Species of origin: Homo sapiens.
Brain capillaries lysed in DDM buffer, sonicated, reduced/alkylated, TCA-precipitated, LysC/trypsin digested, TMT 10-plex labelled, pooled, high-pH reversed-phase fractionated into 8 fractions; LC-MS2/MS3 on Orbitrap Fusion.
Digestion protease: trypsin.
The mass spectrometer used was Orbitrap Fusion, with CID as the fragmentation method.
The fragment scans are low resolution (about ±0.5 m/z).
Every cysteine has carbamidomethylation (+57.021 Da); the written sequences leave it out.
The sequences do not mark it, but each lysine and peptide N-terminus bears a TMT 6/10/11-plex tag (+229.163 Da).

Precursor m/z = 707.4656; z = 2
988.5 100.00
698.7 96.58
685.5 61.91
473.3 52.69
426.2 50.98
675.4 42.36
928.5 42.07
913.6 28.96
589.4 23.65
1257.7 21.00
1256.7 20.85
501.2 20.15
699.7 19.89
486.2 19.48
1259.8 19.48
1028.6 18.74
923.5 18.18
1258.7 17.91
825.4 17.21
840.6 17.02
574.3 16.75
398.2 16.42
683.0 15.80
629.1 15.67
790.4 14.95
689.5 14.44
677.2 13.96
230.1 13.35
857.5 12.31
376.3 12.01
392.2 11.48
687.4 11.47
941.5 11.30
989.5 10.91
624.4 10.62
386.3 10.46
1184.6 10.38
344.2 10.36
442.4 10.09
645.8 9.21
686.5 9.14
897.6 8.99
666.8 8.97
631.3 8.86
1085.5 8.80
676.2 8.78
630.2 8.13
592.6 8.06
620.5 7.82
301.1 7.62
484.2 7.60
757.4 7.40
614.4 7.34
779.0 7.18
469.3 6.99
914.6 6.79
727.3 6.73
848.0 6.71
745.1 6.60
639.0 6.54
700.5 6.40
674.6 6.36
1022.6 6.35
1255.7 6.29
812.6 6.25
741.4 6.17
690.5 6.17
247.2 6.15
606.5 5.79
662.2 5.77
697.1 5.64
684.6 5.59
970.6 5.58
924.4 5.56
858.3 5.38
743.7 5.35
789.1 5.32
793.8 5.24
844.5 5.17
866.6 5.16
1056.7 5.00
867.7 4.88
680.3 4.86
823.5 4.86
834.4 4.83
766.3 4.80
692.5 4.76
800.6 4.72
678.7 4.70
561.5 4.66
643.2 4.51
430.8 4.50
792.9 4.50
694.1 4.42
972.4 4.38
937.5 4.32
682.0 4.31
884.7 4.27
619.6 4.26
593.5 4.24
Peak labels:
  376.3 y1
  574.3 y3
  687.4 y4
  344.2 y4^2
  800.6 y5
  913.6 y6
  1028.6 y7
  386.3 b1
  501.2 b2
  614.4 b3
  840.6 b5
  941.5 b6
  484.2 b2-NH3
  823.5 b5-NH3
  923.5 b6-H2O
  473.3 y2 or a2
  698.7 precursor-H2O^2
  914.6 y6 13C
  924.4 b6-H2O 13C
ID: RDLILTPK - 50% or RDLLLTPK - 50%
The sequence fits with Ile and with Leu.
Neutral mass: 1412.917 Da